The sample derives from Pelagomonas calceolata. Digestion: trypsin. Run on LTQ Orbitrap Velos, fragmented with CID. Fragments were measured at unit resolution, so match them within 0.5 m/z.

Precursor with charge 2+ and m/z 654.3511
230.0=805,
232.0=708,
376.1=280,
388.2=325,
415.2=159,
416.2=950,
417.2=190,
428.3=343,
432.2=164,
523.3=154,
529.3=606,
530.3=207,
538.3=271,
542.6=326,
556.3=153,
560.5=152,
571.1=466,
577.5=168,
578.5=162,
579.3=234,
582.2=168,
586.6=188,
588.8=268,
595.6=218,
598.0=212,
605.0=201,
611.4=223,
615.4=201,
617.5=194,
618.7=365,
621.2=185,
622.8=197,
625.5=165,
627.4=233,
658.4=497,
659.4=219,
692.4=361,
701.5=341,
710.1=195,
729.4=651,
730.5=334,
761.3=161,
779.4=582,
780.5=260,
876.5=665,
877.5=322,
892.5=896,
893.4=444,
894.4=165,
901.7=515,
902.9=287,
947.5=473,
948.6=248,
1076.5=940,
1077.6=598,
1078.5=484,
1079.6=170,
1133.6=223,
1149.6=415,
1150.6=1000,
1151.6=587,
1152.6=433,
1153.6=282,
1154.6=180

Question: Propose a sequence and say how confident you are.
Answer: (tmt)-WLEAFAEGR
Confidence: very high
Other possibilities: none found

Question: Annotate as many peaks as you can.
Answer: 416.2: b1; 1076.5: b7; 892.5: y8; 232.0: y2; 876.5: b5; 729.4: b4; 529.3: b2; 1077.6: b7 isotope; 779.4: y7; 658.4: b3; 947.5: b6; 893.4: y8 isotope; 730.5: b4 isotope; 388.2: a1; 877.5: b5 isotope; 780.5: y7 isotope; 948.6: b6 isotope; 579.3: y5; 1133.6: b8; 659.4: b3 isotope; 530.3: b2 isotope; 417.2: b1 isotope; 432.2: y4; 761.3: y7-H2O; 415.2: y4-NH3

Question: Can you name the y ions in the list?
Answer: y2, y4, y5, y7 and y8.

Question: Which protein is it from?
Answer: USP domain-containing protein (PCAL00307_LOCUS21084, A0A7S4A6W2), residues 2224 to 2232 (not unique: other genes encoding it, 1).

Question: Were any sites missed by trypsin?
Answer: Zero.

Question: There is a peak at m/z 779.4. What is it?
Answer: m/z 779.4 is due to y7, that is, the last 7 residues (EAFAEGR), charge 1+.